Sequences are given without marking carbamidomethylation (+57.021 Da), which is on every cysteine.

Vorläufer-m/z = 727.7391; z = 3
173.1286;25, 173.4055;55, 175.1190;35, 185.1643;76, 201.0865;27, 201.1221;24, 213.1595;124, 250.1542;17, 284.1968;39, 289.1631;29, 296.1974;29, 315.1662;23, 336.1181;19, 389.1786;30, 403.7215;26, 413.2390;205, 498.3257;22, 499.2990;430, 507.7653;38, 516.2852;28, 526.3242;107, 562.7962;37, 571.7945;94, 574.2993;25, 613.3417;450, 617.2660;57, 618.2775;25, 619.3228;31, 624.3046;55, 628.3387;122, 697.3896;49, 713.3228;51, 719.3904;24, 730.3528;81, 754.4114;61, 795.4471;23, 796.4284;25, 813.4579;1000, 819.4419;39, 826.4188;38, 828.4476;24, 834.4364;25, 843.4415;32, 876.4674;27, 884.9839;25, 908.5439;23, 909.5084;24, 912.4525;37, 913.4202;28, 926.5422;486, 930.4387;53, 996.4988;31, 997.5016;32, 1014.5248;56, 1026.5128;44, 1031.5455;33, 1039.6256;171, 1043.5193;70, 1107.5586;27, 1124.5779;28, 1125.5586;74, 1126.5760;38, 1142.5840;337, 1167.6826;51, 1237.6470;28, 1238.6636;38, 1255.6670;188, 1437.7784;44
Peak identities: y1 +R (175.1190), y2 +N (289.1631), y4 +PL (499.2990), y4(2+) (250.1542), y5 +N (613.3417), y7 +SL (813.4579), y8 +L (926.5422), y9 +L (1039.6256), y10 +Q (1167.6826), y15(2+) (828.4476), y16(2+) +I (884.9839), b2 +LV (213.1595), b3 +A (284.1968), b4 +E (413.2390), b5 +I (526.3242), b7 +GN (697.3896), b8 +G (754.4114), b10 +PY (1014.5248), b11 +Q (1142.5840), b12 +L (1255.6670), y7-18 (795.4471), y7-17 (796.4284), y8-17 (909.5084), y15-18(2+) (819.4419), y16-17(2+) (876.4674), b9-17 (834.4364), b10-17 (997.5016), b11-18 (1124.5779), b11-17 (1125.5586), b12-18 (1237.6470), b14-18 (1437.7784), a2 (185.1643), a5 (498.3257), int LS-28 (173.1286), int AE (201.0865), int LS (201.1221), int SLN (315.1662)
Proposed peptide: LVAEIGNGPYQLLSLNPLNR
Probability: 99%
Not ruled out: none close
Bonds covered: 14 of 19
Protein match: Uncharacterized protein (FEAC_28420, A0A0D8FT56)
Residues: 472-491
Protein's organism: Ferrimicrobium acidiphilum
Observed mass: 2180.195 Da
Stretches of unproven order: L1-V2, G6-N7, P9-Y10, S14-L15, P17-L18

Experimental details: Organism of origin: Ferrimicrobium acidiphilum DSM 19497. Sample details: strain: DSM 19497; material: cells. Enzymatic digestion was performed using trypsin. The spectra come from Orbitrap Fusion, and fragmentation was by HCD.